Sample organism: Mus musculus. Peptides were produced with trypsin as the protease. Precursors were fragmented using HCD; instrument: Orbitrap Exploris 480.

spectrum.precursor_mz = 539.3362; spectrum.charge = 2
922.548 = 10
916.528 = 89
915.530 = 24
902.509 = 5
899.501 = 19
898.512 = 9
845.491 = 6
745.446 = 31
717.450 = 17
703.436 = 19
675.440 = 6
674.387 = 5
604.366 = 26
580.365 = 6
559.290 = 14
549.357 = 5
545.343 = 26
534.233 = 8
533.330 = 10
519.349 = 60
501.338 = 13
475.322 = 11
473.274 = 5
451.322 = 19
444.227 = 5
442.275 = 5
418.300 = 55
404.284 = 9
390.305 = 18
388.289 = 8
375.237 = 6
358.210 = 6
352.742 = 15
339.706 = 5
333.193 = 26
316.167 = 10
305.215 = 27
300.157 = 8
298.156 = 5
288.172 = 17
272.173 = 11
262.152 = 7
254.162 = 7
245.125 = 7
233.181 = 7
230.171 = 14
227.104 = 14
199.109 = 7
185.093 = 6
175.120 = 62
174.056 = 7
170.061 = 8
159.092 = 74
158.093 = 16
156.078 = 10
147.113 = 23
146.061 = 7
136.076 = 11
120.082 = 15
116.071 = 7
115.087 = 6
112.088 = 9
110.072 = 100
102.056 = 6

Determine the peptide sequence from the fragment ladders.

The uncharged mass of the precursor at m/z 539.3362 (2+) is 1076.658 Da.

The y series is read from the C-terminus and starts from water plus a proton (19.018):
y1 175.120: +156.102 = R
y2 262.152: +87.032 = S
y3 375.237: +113.085 = L/I
y5 545.343: +170.106 = a gap (could be A + V, or G + L/I, in either order)
y6 674.387: +129.044 = E
Final y -> MH+: 403.28 = V with the terminal +304.21

Reading from the N-terminal end, the b series starts at a proton (1.007):
b1 404.284: +403.277 = V with the terminal +304.21
b2 533.330: +129.046 = E
b3 604.366: +71.036 = A
b4 703.436: +99.070 = V
Final b -> MH+ less water: 356.22 = unidentified residues

The peptide in the match is (+304.21)-VEAVLSR, at 1076.651 Da by calculation. Note that the steps do not separate L from I.

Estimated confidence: very strong
Assignments: 102.06 = E immonium | 112.09 = R-NH3 immonium | 158.09 = y_1-NH3 | 175.12 = y_1 | 245.13 = y_2-NH3 | 262.15 = y_2 | 305.22 = cleaved tag | 358.21 = y_3-NH3 | 375.24 = y_3 | 404.28 = b_1 | 533.33 = b_2 | 545.34 = y_5 | 604.37 = b_3 | 674.39 = y_6 | 675.44 = a_4 | 703.44 = b_4